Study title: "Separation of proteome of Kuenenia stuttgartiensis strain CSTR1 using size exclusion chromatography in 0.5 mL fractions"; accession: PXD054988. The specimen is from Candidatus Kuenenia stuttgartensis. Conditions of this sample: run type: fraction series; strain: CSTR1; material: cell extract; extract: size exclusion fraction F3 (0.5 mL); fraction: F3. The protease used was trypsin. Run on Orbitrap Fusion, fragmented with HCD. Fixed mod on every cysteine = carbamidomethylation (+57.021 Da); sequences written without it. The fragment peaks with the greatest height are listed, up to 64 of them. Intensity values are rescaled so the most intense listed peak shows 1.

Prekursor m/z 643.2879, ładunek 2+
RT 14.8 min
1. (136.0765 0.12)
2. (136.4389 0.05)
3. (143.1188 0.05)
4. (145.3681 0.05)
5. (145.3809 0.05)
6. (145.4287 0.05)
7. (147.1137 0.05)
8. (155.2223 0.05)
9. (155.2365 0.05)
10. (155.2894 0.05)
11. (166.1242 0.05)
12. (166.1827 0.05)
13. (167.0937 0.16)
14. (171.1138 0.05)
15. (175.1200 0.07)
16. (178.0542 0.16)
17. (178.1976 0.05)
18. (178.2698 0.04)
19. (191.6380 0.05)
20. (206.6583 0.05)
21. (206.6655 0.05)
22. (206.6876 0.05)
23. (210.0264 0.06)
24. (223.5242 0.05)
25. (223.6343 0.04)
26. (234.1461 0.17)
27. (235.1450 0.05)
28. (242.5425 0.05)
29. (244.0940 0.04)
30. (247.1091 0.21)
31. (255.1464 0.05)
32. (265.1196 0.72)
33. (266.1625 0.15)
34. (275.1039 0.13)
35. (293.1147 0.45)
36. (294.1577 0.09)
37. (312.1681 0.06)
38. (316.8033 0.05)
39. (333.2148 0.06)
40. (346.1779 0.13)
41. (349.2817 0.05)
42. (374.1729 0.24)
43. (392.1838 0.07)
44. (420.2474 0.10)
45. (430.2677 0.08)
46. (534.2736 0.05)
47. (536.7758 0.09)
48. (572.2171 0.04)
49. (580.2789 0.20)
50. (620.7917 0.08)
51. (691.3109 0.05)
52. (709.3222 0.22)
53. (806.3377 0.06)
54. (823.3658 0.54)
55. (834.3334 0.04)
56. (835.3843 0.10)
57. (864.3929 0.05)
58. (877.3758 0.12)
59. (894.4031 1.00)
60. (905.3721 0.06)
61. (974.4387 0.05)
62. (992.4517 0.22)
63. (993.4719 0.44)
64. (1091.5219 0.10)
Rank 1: EYVANECSVSK (99%)
Modified residues: only the fixed ones | Calculated mass: 1284.5656 Da | Error: -3.4 ppm | Explained intensity: 61% | Cleavages seen: 9 of 10 | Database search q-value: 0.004 | Protein match: DNA-binding protein HU-alpha (hup, Q1Q4Q2) | Taxon: Kuenenia stuttgartiensis | Order not fixed by the main ion series: E1-Y2
Assignments: 894.4031 [y8], 265.1196 [a2], 823.3658 [y7], 293.1147 [b2], 993.4719 [y9], 374.1729 [b3-H2O], 709.3222 [y6], 580.2789 [y5], 234.1461 [y2], 275.1039 [b2-H2O], 136.0765 [imm(Y)], 877.3758 [y8-NH3], 420.2474 [y4], 392.1838 [b3], 333.2148 [y3], 806.3377 [y7-NH3], 691.3109 [y6-H2O], 147.1137 [y1], 171.1138 [int VA], 143.1188 [int VA-CO], 244.0940 [int NE]